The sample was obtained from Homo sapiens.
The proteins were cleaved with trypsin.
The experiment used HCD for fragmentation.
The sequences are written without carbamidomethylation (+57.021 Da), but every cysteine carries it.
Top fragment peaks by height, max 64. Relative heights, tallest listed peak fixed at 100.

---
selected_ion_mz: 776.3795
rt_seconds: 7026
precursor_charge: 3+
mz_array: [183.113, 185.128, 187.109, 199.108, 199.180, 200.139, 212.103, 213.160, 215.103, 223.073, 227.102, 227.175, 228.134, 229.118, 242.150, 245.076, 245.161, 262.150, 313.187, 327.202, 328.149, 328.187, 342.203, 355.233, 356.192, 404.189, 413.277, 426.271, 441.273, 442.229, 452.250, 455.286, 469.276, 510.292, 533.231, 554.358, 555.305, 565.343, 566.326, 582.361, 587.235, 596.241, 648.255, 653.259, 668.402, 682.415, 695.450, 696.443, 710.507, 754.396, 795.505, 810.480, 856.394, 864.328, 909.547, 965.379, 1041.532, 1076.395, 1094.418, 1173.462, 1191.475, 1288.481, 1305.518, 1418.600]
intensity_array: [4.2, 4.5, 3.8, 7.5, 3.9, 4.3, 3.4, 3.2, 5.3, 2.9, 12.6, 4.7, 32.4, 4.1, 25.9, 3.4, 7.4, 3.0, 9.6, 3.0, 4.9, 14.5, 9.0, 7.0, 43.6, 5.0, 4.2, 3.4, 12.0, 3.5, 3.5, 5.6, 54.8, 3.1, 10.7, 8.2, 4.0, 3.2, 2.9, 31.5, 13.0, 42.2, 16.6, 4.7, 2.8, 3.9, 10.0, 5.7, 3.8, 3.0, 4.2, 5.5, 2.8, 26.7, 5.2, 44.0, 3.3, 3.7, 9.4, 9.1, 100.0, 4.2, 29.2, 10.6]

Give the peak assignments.
y3 404.19
y4 533.23
y5 648.26
y7 864.33
y8 965.38
y9 1094.42
y10 1191.48
y10++ 596.24
y11 1305.52
y11++ 653.26
y12 1418.60
b2 228.13
b3 356.19
b4 469.28
b5 582.36
b6 695.45
b8 909.55
y10-H2O 1173.46
y10-H2O++ 587.24
y11-NH3 1288.48
b4-NH3 452.25
a2 200.14
internal-DV-CO 187.11
internal-PE-CO 199.11
internal-LI-CO 199.18
internal-NP 212.10
internal-VL 213.16
internal-DV 215.10
internal-PE 227.10
internal-LI 227.18
internal-LD 229.12
internal-LQ 242.15
internal-ED 245.08
internal-VLN 327.20
internal-PET 328.15
internal-LDV 328.19
internal-ILD 342.20
internal-LQL 355.23
internal-ILDV 441.27
internal-DVLN 442.23
internal-LILD 455.29

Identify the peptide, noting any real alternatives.
[+43.0058]-ALQLILDVLNPETSEDENDR
Match confidence: 90%